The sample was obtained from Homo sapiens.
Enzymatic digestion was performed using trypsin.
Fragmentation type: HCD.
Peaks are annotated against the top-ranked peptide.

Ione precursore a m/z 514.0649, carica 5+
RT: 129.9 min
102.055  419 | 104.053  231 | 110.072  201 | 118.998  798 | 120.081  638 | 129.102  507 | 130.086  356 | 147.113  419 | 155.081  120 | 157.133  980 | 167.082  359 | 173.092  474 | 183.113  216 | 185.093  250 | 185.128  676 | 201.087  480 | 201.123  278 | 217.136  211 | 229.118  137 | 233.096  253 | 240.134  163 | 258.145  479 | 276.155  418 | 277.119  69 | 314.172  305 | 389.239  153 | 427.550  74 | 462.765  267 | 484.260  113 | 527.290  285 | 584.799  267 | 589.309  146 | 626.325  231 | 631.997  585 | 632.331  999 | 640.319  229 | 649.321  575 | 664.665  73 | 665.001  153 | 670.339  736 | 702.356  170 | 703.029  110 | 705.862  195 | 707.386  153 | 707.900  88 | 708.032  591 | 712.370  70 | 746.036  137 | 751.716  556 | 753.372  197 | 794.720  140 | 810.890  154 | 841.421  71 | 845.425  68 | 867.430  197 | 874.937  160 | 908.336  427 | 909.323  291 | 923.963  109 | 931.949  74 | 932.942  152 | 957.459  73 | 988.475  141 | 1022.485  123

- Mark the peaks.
  147.113 (y1 +K), 276.155 (y2 +E), 389.239 (y3 +I), 462.765 (y7 2+), 527.290 (y8 2+ +E), 584.799 (y9 2+ +D), 649.321 (y10 2+ +E), 705.862 (y11 2+ +I), 589.309 (y14 3+ +RQA), 631.997 (y15 3+ +Q), 670.339 (y16 3+ +D), 708.032 (y17 3+ +L), 751.716 (y18 3+ +M), 794.720 (y19 3+ +E), 185.128 (b2 +LA), 314.172 (b3 +E), 129.102 (y1-H2O), 130.086 (y1-NH3), 258.145 (y2-H2O), 640.319 (y10-H2O 2+), 874.937 (y14-NH3 2+), 626.325 (b11-H2O 2+), 157.133 (a2), 173.092 (AE-CO internal), 201.087 (AE internal), 201.123 (LD-CO internal), 229.118 (LD internal), 484.260 (QRQA internal), 102.055 (Imm-E), 104.053 (Imm-M), 110.072 (Imm-H), 632.331 (y15 3+ isotope)

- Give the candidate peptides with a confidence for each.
  LAEMLDQRQAIEDELREHIEK [0.99]

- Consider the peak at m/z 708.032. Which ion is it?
  Ion: y17 3+. m/z: 708.032. Corresponds to the last 17 residues (LDQRQAIEDELREHIEK), charge 3+.

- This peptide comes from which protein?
  E3 ubiquitin-protein ligase BRE1A (RNF20, Q5VTR2), residues 58 to 78.

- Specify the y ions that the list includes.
  y1, y2, y3, y7, y8, y9, y10, y11, y14, y15, y16, y17, y18 and y19.